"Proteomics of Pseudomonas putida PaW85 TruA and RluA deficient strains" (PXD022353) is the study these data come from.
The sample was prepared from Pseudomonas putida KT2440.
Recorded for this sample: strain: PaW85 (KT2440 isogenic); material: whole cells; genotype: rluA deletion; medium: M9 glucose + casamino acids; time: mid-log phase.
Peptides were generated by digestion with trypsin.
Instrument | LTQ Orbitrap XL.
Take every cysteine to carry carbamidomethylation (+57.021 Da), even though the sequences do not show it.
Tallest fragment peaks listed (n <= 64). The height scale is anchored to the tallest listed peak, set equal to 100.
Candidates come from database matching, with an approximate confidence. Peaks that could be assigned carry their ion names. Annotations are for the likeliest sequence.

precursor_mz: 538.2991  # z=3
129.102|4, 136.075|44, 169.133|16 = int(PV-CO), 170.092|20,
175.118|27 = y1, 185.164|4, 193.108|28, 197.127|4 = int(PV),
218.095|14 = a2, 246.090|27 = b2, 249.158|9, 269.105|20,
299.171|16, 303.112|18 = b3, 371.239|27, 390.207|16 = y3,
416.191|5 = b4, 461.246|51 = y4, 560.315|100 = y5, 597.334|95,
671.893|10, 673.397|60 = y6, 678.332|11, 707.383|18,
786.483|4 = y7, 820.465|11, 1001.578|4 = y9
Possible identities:
1. NMGLPVSQLIVATNR | firm, 99%
Modifications: none | Molecular formula: C69H121N21O21S | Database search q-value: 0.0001 | From protein: Threonine synthase (thrC, Q88MU7) | Residues: 268-282 | Species: Pseudomonas putida | Observed mass: 1611.875 Da | Order taken from the database: N1-M2, P5-V6, S7-Q8, T13-N14